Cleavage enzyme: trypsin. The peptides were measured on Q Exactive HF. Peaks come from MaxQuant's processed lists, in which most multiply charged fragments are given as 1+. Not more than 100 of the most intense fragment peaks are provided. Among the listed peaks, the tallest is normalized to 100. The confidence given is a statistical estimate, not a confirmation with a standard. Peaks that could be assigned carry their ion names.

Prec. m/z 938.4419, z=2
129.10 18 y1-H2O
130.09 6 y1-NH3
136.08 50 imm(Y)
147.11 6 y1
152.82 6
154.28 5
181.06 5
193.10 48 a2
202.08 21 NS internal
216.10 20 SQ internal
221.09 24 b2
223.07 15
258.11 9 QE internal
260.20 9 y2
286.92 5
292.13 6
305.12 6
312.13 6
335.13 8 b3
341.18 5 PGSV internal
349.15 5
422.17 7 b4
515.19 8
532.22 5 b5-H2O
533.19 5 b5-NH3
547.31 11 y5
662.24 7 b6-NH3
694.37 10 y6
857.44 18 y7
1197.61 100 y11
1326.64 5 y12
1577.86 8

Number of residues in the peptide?
Residues: 17.

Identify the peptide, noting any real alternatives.
GYNSQEPGSVYFASELK, 99%